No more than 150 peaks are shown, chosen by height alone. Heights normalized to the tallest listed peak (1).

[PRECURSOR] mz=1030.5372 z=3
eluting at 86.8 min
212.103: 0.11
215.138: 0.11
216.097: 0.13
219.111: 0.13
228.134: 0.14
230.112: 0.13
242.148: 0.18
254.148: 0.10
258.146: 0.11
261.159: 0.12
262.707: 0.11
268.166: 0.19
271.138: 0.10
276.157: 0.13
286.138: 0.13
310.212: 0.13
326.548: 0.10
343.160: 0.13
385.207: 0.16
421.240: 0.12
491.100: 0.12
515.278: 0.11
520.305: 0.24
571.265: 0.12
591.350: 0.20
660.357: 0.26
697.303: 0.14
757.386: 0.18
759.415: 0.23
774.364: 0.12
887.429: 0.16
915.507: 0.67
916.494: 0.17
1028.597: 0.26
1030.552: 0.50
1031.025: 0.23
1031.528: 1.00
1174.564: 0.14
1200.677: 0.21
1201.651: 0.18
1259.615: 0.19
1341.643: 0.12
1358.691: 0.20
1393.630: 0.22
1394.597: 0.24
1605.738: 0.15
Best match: unassigned

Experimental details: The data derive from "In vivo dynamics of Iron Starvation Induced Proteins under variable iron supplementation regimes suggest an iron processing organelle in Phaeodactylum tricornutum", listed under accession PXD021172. The specimen is from Phaeodactylum tricornutum. Sample details: material: cells. Proteins were subjected to digestion with trypsin. These spectra were measured on Q Exactive Plus.